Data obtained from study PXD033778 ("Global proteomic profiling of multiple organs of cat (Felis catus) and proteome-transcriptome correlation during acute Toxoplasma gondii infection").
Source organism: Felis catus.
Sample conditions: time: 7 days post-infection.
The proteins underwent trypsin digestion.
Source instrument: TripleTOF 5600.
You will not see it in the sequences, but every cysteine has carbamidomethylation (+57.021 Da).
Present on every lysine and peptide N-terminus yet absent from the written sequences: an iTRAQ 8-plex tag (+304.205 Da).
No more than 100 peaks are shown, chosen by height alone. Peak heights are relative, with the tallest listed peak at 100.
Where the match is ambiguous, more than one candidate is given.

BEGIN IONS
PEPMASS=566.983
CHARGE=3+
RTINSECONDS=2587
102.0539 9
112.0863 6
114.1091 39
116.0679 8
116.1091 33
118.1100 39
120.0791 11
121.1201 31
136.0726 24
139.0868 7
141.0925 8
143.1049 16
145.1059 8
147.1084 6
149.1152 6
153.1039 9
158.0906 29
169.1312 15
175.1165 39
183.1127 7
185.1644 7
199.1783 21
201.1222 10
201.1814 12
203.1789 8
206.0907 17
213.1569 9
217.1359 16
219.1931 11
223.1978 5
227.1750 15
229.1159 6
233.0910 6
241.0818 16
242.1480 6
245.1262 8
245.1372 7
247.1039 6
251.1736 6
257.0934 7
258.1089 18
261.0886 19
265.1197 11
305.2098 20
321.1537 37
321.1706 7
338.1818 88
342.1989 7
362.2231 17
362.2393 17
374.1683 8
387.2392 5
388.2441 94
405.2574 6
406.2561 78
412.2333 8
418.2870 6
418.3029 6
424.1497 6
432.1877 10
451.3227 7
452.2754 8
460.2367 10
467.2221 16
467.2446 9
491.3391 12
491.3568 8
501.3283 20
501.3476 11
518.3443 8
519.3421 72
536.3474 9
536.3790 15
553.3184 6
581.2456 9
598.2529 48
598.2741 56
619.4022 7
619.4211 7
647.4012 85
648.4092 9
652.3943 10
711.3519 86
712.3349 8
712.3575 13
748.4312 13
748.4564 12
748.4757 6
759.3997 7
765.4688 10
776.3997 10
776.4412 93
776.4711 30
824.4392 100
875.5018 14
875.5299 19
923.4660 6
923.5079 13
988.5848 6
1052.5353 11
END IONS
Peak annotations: 175.12 y1 +R | 338.18 y2 +Y | 467.22 y3 +E | 598.27 y4 +M | 711.35 y5 +I | 824.44 y6 +L | 923.51 y7 +V | 1052.54 y8 +E | 406.26 b1 +T | 519.34 b2 +L | 647.40 b3 +Q | 776.44 b4 +E | 875.50 b5 +V | 988.58 b6 +L | 158.09 y1-NH3 | 321.15 y2-NH3 | 581.25 y4-NH3 | 501.33 b2-H2O | 491.36 a2 | 619.40 a3 | 185.16 int VL-CO | 199.18 int LI-CO | 201.12 int EV-CO | 213.16 int VL | 227.18 int LI | 229.12 int EV | 242.15 int LQ | 258.11 int QE | 261.09 int ME | 342.20 int EVL | 424.15 int MEY | 102.05 imm. E | 112.09 imm. R-NH3 | 136.07 imm. Y | 305.21 intact tag | 114.11 tag reporter | 116.11 tag reporter | 118.11 tag reporter | 121.12 tag reporter | 648.41 b3 isotope | 712.36 y5 isotope
Proposed peptide: TLQEVLIMEYR, secure, 99%
Mods: only the fixed ones
Theoretical neutral mass: 1697.9329 Da
Share of listed intensity explained: 64%
Cleavages seen: 10 of 10
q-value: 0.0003
Source protein: 3-hydroxyisobutyryl-CoA hydrolase (HIBCH, A0ABI7ZCK7)
Protein positions: 353-363
Taxon: Felis catus
Measured neutral mass: 1697.927 Da
Residues whose order the peaks leave open: none